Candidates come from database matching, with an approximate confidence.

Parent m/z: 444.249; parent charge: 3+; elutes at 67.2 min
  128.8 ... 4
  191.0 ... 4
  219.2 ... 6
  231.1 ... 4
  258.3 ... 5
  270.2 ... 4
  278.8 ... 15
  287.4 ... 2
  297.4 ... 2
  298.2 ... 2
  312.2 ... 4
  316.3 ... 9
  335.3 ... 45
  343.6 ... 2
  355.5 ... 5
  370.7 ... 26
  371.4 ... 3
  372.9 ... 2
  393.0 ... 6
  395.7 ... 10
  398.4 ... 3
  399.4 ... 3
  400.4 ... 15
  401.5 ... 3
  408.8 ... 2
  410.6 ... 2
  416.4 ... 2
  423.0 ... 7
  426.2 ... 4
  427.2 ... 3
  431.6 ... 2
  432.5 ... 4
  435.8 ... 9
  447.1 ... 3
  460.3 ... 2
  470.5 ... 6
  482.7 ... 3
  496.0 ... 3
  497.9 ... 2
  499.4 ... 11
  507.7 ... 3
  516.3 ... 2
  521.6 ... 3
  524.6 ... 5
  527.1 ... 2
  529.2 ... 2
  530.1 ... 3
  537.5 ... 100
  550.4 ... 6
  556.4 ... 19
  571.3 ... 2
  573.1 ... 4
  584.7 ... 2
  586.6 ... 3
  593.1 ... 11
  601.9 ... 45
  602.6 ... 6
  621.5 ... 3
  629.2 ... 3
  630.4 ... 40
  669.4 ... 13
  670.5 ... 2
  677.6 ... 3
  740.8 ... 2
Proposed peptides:
* AGEWFALGVKPR	99%
Elemental formula: C63H95N17O15 | Intensity explained: 65% | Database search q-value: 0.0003 | Precursor neutral mass: 1329.725 Da | Order taken from the database: W4-F5, K10-R12
Fragment assignments: 258.3 -> b3, 278.8 -> y5^2, 335.3 -> y6^2, 370.7 -> y7^2, 400.4 -> y3, 401.5 -> y3 M+1, 499.4 -> y4, 537.5 -> y9^2, 556.4 -> y5, 593.1 -> y10-H2O^2, 601.9 -> y10^2, 630.4 -> y11^2, 669.4 -> y6, 670.5 -> y6 M+1

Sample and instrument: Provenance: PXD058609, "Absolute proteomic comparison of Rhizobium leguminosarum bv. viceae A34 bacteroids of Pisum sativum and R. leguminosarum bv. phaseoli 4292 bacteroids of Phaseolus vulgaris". Recorded for this sample: material: root nodule bacteroids. Protein cleavage by trypsin. Tandem mass spectra were obtained on LTQ Orbitrap by means of CID fragmentation. Fragment m/z values are accurate only to about 0.5.